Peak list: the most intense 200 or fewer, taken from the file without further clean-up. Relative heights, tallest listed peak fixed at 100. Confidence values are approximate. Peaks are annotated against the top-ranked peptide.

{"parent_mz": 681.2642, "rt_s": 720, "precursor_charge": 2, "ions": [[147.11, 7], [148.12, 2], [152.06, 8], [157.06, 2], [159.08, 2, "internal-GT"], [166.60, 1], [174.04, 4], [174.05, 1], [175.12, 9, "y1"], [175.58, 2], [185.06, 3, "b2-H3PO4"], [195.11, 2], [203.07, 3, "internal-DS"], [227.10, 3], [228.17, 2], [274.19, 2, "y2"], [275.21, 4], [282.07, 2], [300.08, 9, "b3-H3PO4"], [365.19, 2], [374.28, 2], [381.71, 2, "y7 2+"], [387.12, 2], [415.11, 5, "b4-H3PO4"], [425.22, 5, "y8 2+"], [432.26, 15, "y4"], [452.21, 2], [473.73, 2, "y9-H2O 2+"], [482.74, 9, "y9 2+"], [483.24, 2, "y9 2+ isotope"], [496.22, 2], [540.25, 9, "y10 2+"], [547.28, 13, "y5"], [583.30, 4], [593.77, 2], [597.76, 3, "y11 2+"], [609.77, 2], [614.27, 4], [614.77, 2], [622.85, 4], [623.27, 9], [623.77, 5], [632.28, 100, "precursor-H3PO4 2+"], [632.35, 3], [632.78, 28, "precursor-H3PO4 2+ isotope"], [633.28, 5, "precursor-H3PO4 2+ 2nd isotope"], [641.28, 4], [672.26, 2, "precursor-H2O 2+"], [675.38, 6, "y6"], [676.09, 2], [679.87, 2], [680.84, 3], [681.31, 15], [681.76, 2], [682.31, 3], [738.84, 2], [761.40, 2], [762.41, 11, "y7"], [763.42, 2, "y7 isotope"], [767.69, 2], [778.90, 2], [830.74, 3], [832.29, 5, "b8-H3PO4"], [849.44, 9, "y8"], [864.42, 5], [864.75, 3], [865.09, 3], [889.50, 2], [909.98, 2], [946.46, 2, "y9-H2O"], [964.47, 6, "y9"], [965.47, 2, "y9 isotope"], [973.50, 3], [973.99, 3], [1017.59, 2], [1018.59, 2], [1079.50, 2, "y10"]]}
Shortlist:
#1 S[Phospho]DDDSSKDGTVR, probability 99%
Formula: C48H81N16O28P; From protein: Neurofilament protein (NF220, Q25388); Neutral mass: 1360.514 Da; Cleavage: one end was not made by the enzyme; Order not shown by the fragments: G9-T10

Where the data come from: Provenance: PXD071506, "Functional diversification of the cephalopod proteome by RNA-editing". The study covers Homo sapiens and Doryteuthis pealeii. The study examines how extensive ADAR-mediated RNA editing (protein recoding) in the squid Doryteuthis pealeii reshapes the proteome, covering protein abundance, stability, subcellular localization, post-translational modifications and enzyme activity. It uses multi-protease abundance proteomics, phosphoproteomics and solvent-shift assays, with follow-up functional work on edited variants of the E3 ligase MARCHF5. The proteins had been digested by trypsin. Instrument = Orbitrap Exploris 480; fragmentation = HCD.